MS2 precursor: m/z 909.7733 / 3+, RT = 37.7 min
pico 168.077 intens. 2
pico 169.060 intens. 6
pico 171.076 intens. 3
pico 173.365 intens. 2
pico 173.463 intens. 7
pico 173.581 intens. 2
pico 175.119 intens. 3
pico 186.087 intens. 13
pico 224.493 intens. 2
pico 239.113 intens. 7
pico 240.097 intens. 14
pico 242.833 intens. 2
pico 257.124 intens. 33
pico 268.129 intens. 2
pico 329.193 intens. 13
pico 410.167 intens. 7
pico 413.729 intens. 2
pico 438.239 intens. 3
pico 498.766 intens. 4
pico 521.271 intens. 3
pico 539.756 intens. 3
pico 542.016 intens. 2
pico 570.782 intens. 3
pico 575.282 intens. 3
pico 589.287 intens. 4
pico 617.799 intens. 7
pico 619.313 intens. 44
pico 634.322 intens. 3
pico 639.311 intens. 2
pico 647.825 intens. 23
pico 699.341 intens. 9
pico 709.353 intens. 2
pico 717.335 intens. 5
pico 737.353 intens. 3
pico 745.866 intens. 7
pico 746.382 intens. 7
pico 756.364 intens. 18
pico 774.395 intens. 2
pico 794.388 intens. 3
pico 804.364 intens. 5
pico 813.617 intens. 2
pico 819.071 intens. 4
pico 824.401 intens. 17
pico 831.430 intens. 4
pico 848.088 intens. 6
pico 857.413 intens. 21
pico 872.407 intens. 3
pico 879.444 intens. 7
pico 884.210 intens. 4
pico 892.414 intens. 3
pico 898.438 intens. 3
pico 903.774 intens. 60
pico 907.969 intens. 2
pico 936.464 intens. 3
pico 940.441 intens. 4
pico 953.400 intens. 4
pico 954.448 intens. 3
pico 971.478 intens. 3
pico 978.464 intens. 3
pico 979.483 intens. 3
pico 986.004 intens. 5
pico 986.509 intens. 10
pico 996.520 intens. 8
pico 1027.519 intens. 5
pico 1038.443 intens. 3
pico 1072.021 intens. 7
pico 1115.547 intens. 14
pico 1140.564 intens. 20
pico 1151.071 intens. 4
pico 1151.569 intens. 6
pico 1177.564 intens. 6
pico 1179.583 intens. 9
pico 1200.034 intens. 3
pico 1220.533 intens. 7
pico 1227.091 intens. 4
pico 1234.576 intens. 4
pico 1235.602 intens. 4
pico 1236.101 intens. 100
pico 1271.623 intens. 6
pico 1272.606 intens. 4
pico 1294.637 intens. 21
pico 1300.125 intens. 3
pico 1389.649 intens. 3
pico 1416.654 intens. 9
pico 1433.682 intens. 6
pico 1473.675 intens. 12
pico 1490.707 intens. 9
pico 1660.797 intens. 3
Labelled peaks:
175.12: y1
329.19: y3
699.34: y7
756.36: y8
857.41: y9
1027.52: y11
1140.56: y12
570.78: y12++
619.31: y13++
1294.64: y14
647.83: y14++
774.40: y17++
879.44: y19++
986.00: y21++
1072.02: y23++
1115.55: y24++
1151.07: y25++
1179.58: y26++
1236.10: y27++
824.40: y27+++
1271.62: y28++
1300.13: y29++
186.09: b2
257.12: b3
1433.68: b16
717.34: b16++
1490.71: b17
794.39: b18++
639.31: y14-NH3++
1227.09: y27-H2O++
168.08: b2-H2O
169.06: b2-NH3
239.11: b3-H2O
240.10: b3-NH3
410.17: b5-NH3
953.40: b11-NH3
1220.53: b14-NH3
1416.65: b16-NH3
1473.68: b17-NH3
903.77: precursor-H2O+++
171.08: internal P(ox)G
268.13: internal GPP(ox)
521.27: internal PP(ox)GPVG
986.51: y21++ iso1
1151.57: y25++ iso1
Top candidate: QGAP(ox)GASGDRGPP(ox)GPVGPP(ox)GLTGPSGEPGR (70%); anything else (30%)

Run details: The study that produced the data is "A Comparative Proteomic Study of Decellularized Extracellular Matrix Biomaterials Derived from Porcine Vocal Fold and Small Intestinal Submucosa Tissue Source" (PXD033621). The biological material was derived from Sus scrofa. Recorded for this sample: material: vocal fold; treatment: decellularized. Peptides were generated by digestion with trypsin. Tandem mass spectra were obtained on Orbitrap Fusion.